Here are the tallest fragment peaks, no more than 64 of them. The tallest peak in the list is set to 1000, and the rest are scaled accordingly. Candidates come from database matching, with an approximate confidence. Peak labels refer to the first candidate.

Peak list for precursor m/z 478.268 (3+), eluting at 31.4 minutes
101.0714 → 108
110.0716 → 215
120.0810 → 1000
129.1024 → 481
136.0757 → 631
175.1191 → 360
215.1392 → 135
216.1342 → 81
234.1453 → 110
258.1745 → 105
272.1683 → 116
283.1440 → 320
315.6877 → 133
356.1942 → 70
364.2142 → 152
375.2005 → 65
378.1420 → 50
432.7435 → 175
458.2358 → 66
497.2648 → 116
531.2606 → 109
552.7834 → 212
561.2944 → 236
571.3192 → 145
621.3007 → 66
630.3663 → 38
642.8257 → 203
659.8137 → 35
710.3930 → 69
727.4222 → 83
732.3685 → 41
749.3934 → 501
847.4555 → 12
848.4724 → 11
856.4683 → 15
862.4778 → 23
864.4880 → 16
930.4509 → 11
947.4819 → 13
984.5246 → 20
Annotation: 234.15 [y2], 749.39 [y6], 375.20 [y6^2], 862.48 [y7], 216.13 [b2], 458.24 [b4], 571.32 [b5], 129.10 [y1-H2O], 732.37 [y6-NH3], 356.19 [int(QNL)], 101.07 [immonium Q], 120.08 [immonium F]
Rank 1: SKQNLIPFRDSK
Assignment confidence: 0.90
Not ruled out: none found
Elemental formula: C63H105N19O19
Matched intensity: 42%
Source protein: Kinesin-like protein KIF20A (Kif20a, P97329)
Residues: 451-462
Taxon: Mus musculus
Observed mass: 1431.782 Da

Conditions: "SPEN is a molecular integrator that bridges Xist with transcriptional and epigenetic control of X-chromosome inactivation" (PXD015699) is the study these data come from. Sample source (organism): Mus musculus. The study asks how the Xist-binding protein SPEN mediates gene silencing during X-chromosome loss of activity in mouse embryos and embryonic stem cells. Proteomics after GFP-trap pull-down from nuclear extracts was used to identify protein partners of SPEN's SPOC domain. Sample details: material: nuclear extract; extract: GFP-trap immunoprecipitate. The proteins underwent trypsin digestion. Measured on Q Exactive HF-X (HCD).